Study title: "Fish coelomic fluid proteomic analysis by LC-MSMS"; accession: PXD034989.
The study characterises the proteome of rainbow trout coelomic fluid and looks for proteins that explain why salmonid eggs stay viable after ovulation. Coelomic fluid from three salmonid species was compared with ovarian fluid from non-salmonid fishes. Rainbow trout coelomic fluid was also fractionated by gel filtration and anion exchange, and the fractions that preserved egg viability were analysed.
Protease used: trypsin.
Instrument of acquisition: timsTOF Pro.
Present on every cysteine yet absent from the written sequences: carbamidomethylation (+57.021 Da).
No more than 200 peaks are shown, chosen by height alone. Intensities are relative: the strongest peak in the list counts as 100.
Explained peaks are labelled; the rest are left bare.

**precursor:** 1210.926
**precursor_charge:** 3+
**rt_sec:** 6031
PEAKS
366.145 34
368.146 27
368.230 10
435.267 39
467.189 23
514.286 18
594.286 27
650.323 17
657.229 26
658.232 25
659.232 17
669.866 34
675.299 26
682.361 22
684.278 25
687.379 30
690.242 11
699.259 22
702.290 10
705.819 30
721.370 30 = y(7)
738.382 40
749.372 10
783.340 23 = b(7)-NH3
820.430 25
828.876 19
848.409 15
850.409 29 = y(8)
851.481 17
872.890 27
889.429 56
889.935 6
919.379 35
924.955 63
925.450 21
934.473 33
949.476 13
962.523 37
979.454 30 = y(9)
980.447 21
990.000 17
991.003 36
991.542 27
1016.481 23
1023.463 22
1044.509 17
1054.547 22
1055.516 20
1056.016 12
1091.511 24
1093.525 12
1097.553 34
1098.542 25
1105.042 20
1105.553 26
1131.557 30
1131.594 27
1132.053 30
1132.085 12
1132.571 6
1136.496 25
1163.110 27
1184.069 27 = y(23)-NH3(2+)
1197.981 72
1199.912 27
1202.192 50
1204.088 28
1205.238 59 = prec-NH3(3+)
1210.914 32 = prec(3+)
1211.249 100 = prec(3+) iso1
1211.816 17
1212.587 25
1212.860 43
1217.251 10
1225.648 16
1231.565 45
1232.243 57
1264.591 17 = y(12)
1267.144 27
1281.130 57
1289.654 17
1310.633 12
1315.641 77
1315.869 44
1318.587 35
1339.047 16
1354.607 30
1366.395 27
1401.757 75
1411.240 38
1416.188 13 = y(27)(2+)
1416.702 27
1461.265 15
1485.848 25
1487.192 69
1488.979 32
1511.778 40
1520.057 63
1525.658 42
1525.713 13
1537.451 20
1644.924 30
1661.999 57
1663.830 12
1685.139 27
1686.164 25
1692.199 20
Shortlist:
  QSIPNMEGYNLYIAVTALETASGDLEEAESTSVK	60%
Precursor neutral mass: 3629.756 Da